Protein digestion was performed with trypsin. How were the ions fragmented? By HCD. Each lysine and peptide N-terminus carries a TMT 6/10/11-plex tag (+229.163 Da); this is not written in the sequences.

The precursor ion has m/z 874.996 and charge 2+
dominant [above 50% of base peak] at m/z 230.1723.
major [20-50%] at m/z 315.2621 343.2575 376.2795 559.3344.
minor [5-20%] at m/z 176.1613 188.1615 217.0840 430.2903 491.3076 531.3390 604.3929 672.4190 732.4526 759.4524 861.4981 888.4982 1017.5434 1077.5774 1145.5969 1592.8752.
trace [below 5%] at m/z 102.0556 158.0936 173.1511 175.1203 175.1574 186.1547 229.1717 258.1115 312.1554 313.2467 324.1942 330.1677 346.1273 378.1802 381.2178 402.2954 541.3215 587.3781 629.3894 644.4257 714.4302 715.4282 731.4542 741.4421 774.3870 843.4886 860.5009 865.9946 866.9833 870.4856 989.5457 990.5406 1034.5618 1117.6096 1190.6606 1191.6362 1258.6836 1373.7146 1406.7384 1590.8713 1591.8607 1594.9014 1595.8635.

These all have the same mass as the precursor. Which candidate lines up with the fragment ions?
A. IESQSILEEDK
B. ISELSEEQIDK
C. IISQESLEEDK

Answer: B
Count the b and y ions that match: 8 for A, 19 for B and 6 for C.

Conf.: 99%
Matched peaks: y1 at 376.2795, y2 at 491.3076, y3 at 604.3929, y4 at 732.4526, y5 at 861.4981, y6 at 990.5406, y7 at 1077.5774, y8 at 1190.6606, y10 at 1406.7384, b1 at 343.2575, b2 at 430.2903, b3 at 559.3344, b4 at 672.4190, b5 at 759.4524, b6 at 888.4982, b7 at 1017.5434, b8 at 1145.5969, b9 at 1258.6836, b10 at 1373.7146, y4-NH3 at 715.4282, y5-H2O at 843.4886, b3-H2O at 541.3215, b5-H2O at 741.4421, b6-H2O at 870.4856, a1 at 315.2621, a2 at 402.2954, a3 at 531.3390, a4 at 644.4257, a5 at 731.4542, a6 at 860.5009, a7 at 989.5457, a8 at 1117.6096, precursor-H2O++ at 865.9946, internal SE at 217.0840, internal EQ at 258.1115, internal SEL at 330.1677, internal SEE at 346.1273, imm E at 102.0556, whole tag at 230.1723